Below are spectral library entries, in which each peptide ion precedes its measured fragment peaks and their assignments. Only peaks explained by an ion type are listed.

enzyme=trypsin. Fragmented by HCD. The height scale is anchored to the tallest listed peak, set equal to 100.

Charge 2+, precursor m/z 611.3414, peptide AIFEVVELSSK
129.103:100 "y1-18"
130.087:24 "y1-17"
147.113:40 "y1"
157.134:87 "a2"
185.129:27 "b2"
321.177:14 "y3"
563.301:10 "y5"
662.378:11 "y6"
761.439:16 "y7"
How sure: very strong

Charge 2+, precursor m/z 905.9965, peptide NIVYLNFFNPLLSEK
173.129:45 "int. LS-28"
183.113:13 "int. LS-18"
183.149:8 "int. PL-28"
200.139:100 "a2"
201.124:12 "int. LS"
211.146:7 "int. PL"
228.135:79 "b2"
235.144:8 "int. VY-28"
258.145:14 "y2-18"
263.139:14 "int. VY"
325.188:6 "int. NPL"
327.204:48 "b3"
363.190:23 "y3"
391.201:5 "int. YLN"
476.271:9 "y4"
490.265:10 "b4"
686.408:35 "y6"
800.448:15 "y7"
947.520:20 "y8"
1094.580:14 "y9"
1208.638:31 "y10"
1321.720:17 "y11"
1484.784:17 "y12"
1485.795:20 "y12 isotope"
How sure: very strong

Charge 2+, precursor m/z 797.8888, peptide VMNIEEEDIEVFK
200.140:78 "int. NI-28"
203.122:100 "a2"
215.139:42 "int. IE-28"
228.135:40 "int. NI"
231.118:69 "b2"
243.135:11 "int. IE"
246.091:39 "int. MN"
276.170:11 "y2-18"
294.183:31 "y2"
345.161:80 "b3"
358.162:9 "int. EDI"
393.250:17 "y3"
522.290:27 "y4"
635.381:11 "y5"
750.405:18 "y6"
879.449:21 "y7"
990.495:18 "y8-18"
1008.489:50 "y8"
1119.523:21 "y9-18"
1137.533:87 "y9"
1250.621:23 "y10"
1347.651:10 "y11-17"
1364.672:38 "y11"
How sure: very strong